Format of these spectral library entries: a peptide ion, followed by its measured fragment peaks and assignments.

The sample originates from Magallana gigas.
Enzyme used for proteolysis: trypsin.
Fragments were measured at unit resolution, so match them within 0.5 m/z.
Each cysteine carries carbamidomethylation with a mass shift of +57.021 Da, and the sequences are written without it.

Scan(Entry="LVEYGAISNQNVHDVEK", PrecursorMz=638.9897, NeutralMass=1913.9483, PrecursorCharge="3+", peaks=[
    (185.2,22,"a2"),
    (213.2,38,"b2"),
    (342.4,28,"b3"),
    (505.3,20,"b4"),
    (509.4,34),
    (510.4,11),
    (532.9,34,"y9-H2O^2"),
    (542.0,24,"y9^2"),
    (545.1,25),
    (562.4,12),
    (583.5,14),
    (585.6,62,"y10^2"),
    (586.4,20),
    (587.6,13),
    (594.5,11),
    (604.7,10),
    (605.5,14),
    (613.0,28),
    (621.5,21),
    (623.8,15),
    (627.2,20),
    (630.0,76),
    (631.1,31),
    (668.1,15),
    (677.6,36,"y12^2"),
    (694.3,19),
    (706.1,178,"y13^2"),
    (707.2,33),
    (787.7,226,"y14^2"),
    (788.6,105),
    (827.6,14),
    (843.2,57,"y15-H2O^2"),
    (844.1,24),
    (852.2,999,"y15^2"),
    (853.1,299),
    (854.1,12),
    (864.3,33),
    (901.8,39,"y16^2"),
    (902.7,13),
    (991.6,22),
    (1017.7,13),
    (1064.5,12)
])
Posterior probability: 99%

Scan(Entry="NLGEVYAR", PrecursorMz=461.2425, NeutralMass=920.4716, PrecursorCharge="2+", peaks=[
    (155.1,19),
    (175.1,26,"y1"),
    (183.1,46),
    (200.1,309,"a2"),
    (201.1,32),
    (203.1,31),
    (228.1,215,"b2"),
    (229.1,28),
    (246.2,19,"y2"),
    (249.2,43),
    (285.2,28,"b3"),
    (359.5,17),
    (382.5,15),
    (397.4,14),
    (404.4,57),
    (407.1,42),
    (409.2,114,"y3"),
    (410.1,23,"y3 isotope"),
    (414.2,98,"b4"),
    (415.3,16,"b4 isotope"),
    (417.3,20),
    (418.3,18),
    (426.2,15),
    (427.3,15),
    (428.5,14),
    (429.6,34),
    (430.4,21),
    (435.2,23),
    (438.8,19),
    (442.4,25),
    (443.4,63),
    (444.4,45),
    (445.9,16),
    (449.0,31),
    (450.1,18),
    (451.6,407),
    (452.5,398),
    (453.3,49),
    (454.9,20),
    (487.3,15),
    (496.3,16),
    (503.4,16),
    (508.3,164,"y4"),
    (509.3,30,"y4 isotope"),
    (513.2,81,"b5"),
    (522.0,20),
    (552.5,20),
    (559.3,17),
    (561.4,29),
    (569.5,38),
    (604.3,28),
    (605.5,26),
    (610.1,23),
    (637.3,67,"y5"),
    (638.3,16,"y5 isotope"),
    (646.3,67),
    (673.4,31),
    (676.3,40),
    (694.3,999,"y6"),
    (695.3,257,"y6 isotope"),
    (717.4,62),
    (718.4,86),
    (719.5,14),
    (817.5,35)
])
Posterior probability: 99%